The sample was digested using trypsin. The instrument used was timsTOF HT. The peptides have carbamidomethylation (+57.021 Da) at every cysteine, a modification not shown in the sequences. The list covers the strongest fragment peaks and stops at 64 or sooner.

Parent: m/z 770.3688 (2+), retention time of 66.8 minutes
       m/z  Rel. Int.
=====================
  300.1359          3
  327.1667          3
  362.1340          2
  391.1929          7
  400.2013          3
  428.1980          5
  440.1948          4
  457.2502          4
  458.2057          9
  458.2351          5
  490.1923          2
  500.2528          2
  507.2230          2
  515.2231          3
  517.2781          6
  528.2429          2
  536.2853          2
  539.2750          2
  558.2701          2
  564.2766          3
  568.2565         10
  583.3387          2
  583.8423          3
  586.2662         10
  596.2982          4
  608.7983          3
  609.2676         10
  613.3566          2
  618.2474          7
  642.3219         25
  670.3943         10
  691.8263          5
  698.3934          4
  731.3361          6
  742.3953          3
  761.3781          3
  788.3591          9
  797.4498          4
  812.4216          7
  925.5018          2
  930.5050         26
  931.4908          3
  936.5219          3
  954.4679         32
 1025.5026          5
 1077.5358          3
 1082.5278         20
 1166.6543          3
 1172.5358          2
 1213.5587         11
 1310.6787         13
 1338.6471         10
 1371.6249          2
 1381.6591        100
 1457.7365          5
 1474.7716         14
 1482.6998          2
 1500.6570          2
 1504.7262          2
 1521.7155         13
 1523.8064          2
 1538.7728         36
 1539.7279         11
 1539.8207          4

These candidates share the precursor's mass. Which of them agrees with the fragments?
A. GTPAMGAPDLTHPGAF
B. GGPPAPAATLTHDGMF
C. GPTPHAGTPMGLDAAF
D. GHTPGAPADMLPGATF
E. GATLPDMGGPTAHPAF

Candidate A, GTPAMGAPDLTHPGAF.

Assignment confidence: very high
Peak annotations: y_4 at 391.1929; y_7 at 742.3953; y_9 at 954.4679; y_10 at 1025.5026; y_11 at 1082.5278; y_12 at 1213.5587; y_14 at 1381.6591; y_15 at 1482.6998; b_4 at 327.1667; b_5 at 458.2057; b_6 at 515.2231; b_7 at 586.2662; b_5-18 at 440.1948; b_7-18 at 568.2565; a_7 at 558.2701; p at 1539.7279; internal PAM at 300.1359; internal PAMGA at 428.1980; internal PDLTH at 564.2766